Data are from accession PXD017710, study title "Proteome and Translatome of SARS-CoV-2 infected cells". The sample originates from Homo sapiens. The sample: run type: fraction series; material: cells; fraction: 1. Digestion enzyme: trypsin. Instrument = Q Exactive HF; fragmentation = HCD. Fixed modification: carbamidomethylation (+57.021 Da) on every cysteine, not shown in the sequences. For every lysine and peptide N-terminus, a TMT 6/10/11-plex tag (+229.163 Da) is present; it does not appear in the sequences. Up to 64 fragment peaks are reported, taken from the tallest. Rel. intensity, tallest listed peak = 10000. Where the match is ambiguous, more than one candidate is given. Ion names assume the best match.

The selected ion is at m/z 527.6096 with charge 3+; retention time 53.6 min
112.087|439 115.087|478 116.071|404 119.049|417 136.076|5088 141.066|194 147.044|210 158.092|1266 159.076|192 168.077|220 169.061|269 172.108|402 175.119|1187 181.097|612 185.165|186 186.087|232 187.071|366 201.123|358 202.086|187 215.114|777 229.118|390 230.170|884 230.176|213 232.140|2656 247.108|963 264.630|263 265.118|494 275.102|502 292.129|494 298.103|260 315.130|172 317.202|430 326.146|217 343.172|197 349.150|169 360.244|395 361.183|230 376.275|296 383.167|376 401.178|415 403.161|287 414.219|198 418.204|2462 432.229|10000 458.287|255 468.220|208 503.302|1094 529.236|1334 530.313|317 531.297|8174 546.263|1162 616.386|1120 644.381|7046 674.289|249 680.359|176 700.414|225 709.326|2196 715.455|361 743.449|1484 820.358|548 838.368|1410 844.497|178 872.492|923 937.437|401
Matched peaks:
y1 +R 175.12
y2 +G 232.14
y3 +E 361.18
y3^2+ 181.10
y4 +G 418.20
y5 +Q 546.26
y6 +Y 709.33
y7 +E 838.37
y8 +V 937.44
b1 +S 317.20
b2 +D 432.23
b3 +V 531.30
b4 +L 644.38
b5 +V 743.45
b6 +E 872.49
y1-17 158.09
y2-17 215.11
y3-18 343.17
y4-17 401.18
y5-17 529.24
y5-18^2+ 264.63
y5-17^2+ 265.12
y7-18 820.36
b2-18 414.22
a3 503.30
a4 616.39
a5 715.46
a6 844.50
int. GE-28 159.08
int. GE-18 169.06
int. QG 186.09
int. GE 187.07
int. VE-28 201.12
int. VE 229.12
int. YQ 292.13
int. QGE 315.13
int. YQG 349.15
imm R-17 112.09
imm Y 136.08
cleaved tag 230.17
Ranked matches:
1) SDVLVEYQGEGR	confident, 99%
Matched intensity: 88%
Bonds covered: 11 of 11
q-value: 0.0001
Source protein: N-acetylglucosamine-6-sulfatase (GNS, P15586)
Position in protein: 410-421
Residues whose order the peaks leave open: none